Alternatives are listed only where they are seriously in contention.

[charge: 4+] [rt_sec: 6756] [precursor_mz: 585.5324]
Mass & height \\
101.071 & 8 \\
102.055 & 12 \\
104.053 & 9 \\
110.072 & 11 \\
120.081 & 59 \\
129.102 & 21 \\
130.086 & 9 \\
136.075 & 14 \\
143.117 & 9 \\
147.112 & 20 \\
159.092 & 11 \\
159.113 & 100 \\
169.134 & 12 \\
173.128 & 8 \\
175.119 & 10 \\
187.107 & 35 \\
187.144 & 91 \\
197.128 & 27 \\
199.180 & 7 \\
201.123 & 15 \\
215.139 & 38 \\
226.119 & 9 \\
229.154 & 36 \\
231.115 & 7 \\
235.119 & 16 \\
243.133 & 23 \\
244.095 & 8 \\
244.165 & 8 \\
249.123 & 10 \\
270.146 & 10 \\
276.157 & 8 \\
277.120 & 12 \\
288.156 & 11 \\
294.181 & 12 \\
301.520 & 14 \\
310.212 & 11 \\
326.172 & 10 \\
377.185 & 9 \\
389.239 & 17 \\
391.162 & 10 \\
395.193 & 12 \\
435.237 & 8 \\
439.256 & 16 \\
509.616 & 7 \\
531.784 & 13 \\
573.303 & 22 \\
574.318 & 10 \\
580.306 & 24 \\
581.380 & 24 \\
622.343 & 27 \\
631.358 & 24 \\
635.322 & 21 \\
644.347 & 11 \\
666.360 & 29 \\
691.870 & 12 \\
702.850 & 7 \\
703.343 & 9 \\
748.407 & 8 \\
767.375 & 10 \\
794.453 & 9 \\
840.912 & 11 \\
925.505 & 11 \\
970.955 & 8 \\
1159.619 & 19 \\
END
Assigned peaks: 101.071: imm. Q | 102.055: imm. E | 104.053: imm. M | 110.072: imm. H | 120.081: imm. F | 129.102: y1-18 | 130.086: y1-17 | 147.112: y1 | 159.113: a2 | 187.107: b2 | 270.146: b3-18 | 288.156: b3 | 294.181: y2 | 391.162: FEN internal | 531.784: y8(2+) | 580.306: y9(2+) | 666.360: y5 | 702.850: y11(2+) | 767.375: y12(2+) | 794.453: y6 | 840.912: y13(2+) | 925.505: y7 | 1159.619: y9
What it could be: {"SVTLEEFENMPHMKPQFFK": "99%"}
PTMs: none; Calculated mass: 2338.1126 Da; Backbone bonds with an ion: 12 of 18; Protein match: Transglutaminase-like domain-containing protein (DPMN_165243, A0A9D4EVQ6); Neutral mass: 2338.100 Da

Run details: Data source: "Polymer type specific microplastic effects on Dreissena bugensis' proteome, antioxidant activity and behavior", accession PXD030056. Origin (species): Dreissena rostriformis bugensis. Recorded for this sample: material: digestive gland. The proteins underwent trypsin digestion. The data come from Q Exactive HF-X.